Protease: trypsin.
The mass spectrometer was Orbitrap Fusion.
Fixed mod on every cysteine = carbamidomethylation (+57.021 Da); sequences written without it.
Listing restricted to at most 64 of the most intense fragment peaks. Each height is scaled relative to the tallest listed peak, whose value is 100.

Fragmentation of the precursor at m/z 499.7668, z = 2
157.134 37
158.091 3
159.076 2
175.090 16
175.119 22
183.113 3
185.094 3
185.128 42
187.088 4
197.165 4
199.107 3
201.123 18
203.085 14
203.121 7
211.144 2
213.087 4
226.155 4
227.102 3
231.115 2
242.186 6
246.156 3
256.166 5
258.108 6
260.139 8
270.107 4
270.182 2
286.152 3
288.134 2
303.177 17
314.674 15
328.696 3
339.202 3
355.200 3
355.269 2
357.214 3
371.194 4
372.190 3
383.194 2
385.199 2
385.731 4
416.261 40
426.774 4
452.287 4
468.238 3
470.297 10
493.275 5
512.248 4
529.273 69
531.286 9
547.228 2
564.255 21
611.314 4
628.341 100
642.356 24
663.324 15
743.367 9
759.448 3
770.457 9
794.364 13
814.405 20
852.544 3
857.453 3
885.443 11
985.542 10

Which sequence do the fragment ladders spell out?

Precursor: m/z 499.7668; charge: 2+; neutral mass: 997.519 Da.

y ions, from the C-terminus, starting at water plus a proton (19.018):
y1 175.119: +156.101 = R
y2 246.156: +71.037 = A
y4 416.261: +170.105 = a gap consistent with A + V, or G + L/I
y5 531.286: +115.025 = D
y6 628.341: +97.055 = P
y7 743.367: +115.026 = D
y8 814.405: +71.038 = A
y9 885.443: +71.038 = A
From the last y ion up to MH+: 113.08 = L/I

We read the b series from the N-terminus, starting from a proton (1.007):
b2 185.128: +184.121 = a gap consistent with A + L/I
b3 256.166: +71.038 = A
b4 371.194: +115.028 = D

Combined: LAADPD(170.105 Da)AR. These steps give only the mass of each gap. Mass does not tell L from I, so L stands for either.

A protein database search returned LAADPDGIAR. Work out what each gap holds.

GI accounts for the 170.105 gap (calc. 170.106).
Whole peptide: calculated 997.519 Da, measured 997.519.

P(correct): 95%
What each peak is:
y1 +R: 175.119
y2 +A: 246.156
y4 +GI: 416.261
y5 +D: 531.286
y6 +P: 628.341
y6++: 314.674
y7 +D: 743.367
y7++: 372.190
y8 +A: 814.405
y9 +A: 885.443
b2 +LA: 185.128
b3 +A: 256.166
b4 +D: 371.194
y1-NH3: 158.091
y6-NH3: 611.314
a2: 157.134
internal DP-CO: 185.094
internal DP: 213.087
internal AAD: 258.108
internal PDG: 270.107
internal PDGI: 383.194